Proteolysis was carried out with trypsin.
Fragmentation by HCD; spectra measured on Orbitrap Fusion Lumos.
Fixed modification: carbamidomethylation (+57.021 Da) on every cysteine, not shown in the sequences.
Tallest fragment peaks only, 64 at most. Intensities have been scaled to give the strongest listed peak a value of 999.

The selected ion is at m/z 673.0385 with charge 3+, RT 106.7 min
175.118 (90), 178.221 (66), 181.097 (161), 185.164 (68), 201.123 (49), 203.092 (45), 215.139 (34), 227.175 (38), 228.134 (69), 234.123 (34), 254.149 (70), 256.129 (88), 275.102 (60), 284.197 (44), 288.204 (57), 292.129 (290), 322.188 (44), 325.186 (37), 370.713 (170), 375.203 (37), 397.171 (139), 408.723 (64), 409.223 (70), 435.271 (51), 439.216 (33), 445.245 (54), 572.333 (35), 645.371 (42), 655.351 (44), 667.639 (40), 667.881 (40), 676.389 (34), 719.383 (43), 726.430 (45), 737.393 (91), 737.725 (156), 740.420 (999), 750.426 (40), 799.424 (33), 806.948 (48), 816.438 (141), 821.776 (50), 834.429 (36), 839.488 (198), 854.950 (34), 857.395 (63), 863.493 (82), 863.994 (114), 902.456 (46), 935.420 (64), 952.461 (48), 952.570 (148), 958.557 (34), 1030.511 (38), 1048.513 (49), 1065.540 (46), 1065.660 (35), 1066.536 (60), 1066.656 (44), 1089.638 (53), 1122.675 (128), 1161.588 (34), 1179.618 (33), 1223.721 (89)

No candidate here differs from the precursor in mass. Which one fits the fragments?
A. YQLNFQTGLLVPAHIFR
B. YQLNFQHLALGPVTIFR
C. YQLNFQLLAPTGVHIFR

Answer: A

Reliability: firm
What each peak is:
- y6, 740.420
- b2, 292.129
- y7, 839.488
- y6++, 370.713
- y8, 952.570
- y10, 1122.675
- y15++ isotope, 863.994
- y1, 175.118
- y11, 1223.721
- y15++, 863.493
- int(LN), 228.134
- b8-NH3, 935.420
- b2-NH3, 275.102
- b9 isotope, 1066.536
- y3, 435.271
- b9-NH3, 1048.513
- y14++, 806.948
- b8, 952.461
- b9, 1065.540
- int(GLL), 284.197
- y2, 322.188
- y9 isotope, 1066.656
- y12-NH3++, 667.881
- int(LL), 227.175
- int(LNF), 375.203
- y9, 1065.660
- y4, 572.333
- b10-NH3, 1161.588
- y12++, 676.389